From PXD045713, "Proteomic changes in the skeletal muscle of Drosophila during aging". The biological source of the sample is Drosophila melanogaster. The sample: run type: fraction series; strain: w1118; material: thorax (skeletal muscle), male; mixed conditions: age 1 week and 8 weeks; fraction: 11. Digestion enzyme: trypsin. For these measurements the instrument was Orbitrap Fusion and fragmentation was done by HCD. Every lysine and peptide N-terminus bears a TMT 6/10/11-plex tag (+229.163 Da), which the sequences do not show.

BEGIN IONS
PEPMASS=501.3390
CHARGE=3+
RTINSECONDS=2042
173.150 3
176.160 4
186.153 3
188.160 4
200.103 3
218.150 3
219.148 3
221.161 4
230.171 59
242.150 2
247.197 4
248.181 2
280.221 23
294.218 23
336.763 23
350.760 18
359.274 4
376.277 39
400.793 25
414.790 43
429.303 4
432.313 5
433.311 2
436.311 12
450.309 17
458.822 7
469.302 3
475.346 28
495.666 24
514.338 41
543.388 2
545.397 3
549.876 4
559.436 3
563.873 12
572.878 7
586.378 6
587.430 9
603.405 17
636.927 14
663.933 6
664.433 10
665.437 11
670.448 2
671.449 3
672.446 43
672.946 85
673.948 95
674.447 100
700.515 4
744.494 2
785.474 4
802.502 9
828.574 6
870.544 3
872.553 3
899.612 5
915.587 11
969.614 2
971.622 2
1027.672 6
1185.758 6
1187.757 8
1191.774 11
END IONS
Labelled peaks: y1 +K at 376.277, y2 +V at 475.346, y3 +Q at 603.405, y4 +A at 674.447, y5 +Q at 802.502, y6 +L at 915.587, b1 +K at 587.430, b1++ at 294.218, b2 +L at 700.515, b2++ at 350.760, b3 +Q at 828.574, b3++ at 414.790, b4 +A at 899.612, b4++ at 450.309, b5 +Q at 1027.672, b5++ at 514.338, b6++ +V at 563.873, y3-NH3 at 586.378, y5-NH3 at 785.474, a1 at 559.436, parent-NH3+++ at 495.666, internal-QA at 200.103, internal-LQ at 242.150, intact tag at 230.171
Candidate sequences:
1. KLQAQVK (prob. 0.99)
Calculated monoisotopic mass: 1500.9960 Da
Matched intensity: 52%
Bond coverage: 6 of 6
Stretches of unproven order: none